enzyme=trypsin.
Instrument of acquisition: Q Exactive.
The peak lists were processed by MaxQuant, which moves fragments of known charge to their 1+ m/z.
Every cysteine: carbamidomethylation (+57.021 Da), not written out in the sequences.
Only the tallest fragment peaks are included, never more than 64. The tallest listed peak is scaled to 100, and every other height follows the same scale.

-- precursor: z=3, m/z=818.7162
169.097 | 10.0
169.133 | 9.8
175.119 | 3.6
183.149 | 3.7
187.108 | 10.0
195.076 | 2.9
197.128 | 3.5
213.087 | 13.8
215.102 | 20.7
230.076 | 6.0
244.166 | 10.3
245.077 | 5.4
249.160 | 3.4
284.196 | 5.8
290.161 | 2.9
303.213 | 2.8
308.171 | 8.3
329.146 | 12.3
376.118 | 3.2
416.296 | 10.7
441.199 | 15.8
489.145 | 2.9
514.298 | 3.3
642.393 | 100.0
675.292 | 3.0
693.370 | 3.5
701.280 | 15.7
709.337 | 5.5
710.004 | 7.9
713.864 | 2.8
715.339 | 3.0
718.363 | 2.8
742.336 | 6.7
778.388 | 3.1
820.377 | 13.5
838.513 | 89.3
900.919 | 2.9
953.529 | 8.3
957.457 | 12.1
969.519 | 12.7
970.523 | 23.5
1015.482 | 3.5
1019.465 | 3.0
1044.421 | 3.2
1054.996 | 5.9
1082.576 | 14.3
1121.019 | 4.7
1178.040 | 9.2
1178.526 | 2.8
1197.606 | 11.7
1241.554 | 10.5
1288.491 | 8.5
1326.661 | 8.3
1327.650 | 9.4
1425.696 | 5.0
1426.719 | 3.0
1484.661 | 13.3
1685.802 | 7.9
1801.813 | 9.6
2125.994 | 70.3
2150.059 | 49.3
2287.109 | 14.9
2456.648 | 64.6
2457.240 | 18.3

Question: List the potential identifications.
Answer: VDNPDLDMEVEDEDPVPEIRK, high

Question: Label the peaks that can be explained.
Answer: 303.213 = y2, 416.296 = y3, 642.393 = y5, 838.513 = y7, 953.529 = y8, 1082.576 = y9, 1197.606 = y10, 1326.661 = y11, 1685.802 = y14, 900.919 = y15++, 957.457 = y16++, 2125.994 = y18, 709.337 = y18+++, 1178.040 = y20++, 215.102 = b2, 329.146 = b3, 1054.996 = y18-NH3++, 187.108 = a2, 169.133 = internal-PV-CO, 197.128 = internal-PV, 213.087 = internal-PD, 230.076 = internal-DN, 245.077 = internal-ED, 376.118 = internal-DME, 441.199 = internal-PDLD, 489.145 = internal-EDED, 701.280 = internal-PDLDME